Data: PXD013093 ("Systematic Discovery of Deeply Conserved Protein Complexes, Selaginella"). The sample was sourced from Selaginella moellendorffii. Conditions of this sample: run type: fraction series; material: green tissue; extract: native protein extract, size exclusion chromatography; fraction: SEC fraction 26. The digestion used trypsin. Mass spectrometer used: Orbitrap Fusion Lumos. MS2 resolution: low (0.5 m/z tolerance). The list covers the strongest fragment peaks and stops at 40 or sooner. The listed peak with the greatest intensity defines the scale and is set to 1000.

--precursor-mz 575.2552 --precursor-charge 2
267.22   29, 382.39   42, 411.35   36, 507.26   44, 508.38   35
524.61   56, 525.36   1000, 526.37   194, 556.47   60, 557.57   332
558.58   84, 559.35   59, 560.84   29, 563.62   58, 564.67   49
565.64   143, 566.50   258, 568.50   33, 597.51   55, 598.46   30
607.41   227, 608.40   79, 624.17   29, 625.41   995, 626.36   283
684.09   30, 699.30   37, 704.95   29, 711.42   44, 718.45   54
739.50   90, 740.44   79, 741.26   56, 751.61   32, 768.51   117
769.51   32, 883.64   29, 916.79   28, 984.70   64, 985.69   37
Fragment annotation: 267.22 [y2 +TF]; 525.36 [y5 +NGS]; 711.42 [y6 +W]; 768.51 [y7 +G]; 382.39 [b3 +SFF]; 625.41 [b5 +GW]; 739.50 [b6 +N]; 883.64 [b8 +GS]; 984.70 [b9 +T]; 607.41 [b5-H2O]; 597.51 [a5]; 566.50 [p-H2O++]; 526.37 [y5 iso1]; 608.40 [b5-H2O iso1]; 626.36 [b5 iso1]; 769.51 [y7 iso1]; 985.69 [b9 iso1]
ID: SFFGWNGSTF
Confidence: 99%
Modifications: none | Protein: L-dopachrome isomerase (SELMODRAFT_147673, D8QR97) | Species: Selaginella moellendorffii | Neutral mass: 1148.496 Da | Order not fixed by the main ion series: S1-F3, G7-S8